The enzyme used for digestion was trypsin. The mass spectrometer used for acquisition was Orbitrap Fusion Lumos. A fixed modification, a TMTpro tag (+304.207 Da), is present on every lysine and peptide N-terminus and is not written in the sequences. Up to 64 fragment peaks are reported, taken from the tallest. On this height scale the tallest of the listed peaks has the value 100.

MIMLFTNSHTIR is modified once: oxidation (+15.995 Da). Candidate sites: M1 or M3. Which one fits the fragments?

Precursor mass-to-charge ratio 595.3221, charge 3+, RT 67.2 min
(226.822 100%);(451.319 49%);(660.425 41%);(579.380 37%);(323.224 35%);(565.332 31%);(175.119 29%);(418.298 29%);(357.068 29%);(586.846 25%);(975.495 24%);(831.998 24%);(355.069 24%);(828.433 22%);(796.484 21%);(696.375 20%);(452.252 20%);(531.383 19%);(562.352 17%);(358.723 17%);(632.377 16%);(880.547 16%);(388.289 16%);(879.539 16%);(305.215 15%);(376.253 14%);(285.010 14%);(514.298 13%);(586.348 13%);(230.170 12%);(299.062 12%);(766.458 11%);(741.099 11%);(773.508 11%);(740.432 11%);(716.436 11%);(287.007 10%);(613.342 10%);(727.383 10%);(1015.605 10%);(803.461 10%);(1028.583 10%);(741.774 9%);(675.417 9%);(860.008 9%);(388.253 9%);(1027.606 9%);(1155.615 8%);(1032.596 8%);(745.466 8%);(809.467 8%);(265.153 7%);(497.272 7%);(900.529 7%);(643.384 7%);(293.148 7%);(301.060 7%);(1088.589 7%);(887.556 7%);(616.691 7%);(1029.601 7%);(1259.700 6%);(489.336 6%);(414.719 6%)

The modification is placed on M1, which gives M[Oxidation]IMLFTNSHTIR. When tested against b1 at 452.252 and b2 at 565.332, the placement at M1 holds and the placement at M3 does not.

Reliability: almost certain, 99%
Assignments: y1 at 175.119; intact tag at 305.215; y7²⁺ at 414.719; b1 at 452.252; b2 at 565.332; y5 at 613.342; b3-CH4SO at 632.377; b3 at 696.375; y6 at 727.383; b4-CH4SO at 745.466; b4 at 809.467; y7 at 828.433; y8 at 975.495; y9 at 1088.589